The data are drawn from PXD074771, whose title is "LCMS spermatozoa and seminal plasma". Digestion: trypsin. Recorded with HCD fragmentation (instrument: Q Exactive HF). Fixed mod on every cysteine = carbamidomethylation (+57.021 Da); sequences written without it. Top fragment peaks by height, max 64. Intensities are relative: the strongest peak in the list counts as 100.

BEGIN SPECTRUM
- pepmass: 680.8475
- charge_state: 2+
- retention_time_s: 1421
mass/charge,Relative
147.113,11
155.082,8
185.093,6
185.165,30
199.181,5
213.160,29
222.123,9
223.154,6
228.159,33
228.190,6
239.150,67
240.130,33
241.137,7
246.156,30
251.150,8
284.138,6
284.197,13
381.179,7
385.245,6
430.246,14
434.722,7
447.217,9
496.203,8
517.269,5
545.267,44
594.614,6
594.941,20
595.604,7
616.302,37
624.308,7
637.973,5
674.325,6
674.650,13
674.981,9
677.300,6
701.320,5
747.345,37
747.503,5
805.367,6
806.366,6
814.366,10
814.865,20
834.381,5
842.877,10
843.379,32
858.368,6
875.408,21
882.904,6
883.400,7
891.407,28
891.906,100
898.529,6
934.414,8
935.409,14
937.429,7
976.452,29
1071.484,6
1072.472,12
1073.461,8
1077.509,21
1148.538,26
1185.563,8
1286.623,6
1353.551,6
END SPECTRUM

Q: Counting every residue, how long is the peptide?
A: A total of 13 residues.

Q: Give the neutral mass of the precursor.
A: The m/z less the proton mass (1.00728), all multiplied by 2, is 1359.680 Da.

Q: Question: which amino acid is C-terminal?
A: It is arginine (R).

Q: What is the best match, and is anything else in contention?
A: {"VLATTQMAPSDAR": "99%"}

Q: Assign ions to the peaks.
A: 185.165 [a2], 213.160 [b2], 246.156 [y2], 284.197 [b3], 385.245 [b4], 545.267 [y5], 616.302 [y6], 747.345 [y7], 875.408 [y8], 976.452 [y9], 1077.509 [y10], 1148.538 [y11]

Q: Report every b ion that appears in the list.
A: b2, b3 and b4.

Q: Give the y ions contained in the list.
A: y2, y5, y6, y7, y8, y9, y10 and y11.

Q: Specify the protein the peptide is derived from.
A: Aminopeptidase (A0A9L0RFD4), residues 204 to 216 (not unique: other genes encoding it, 10).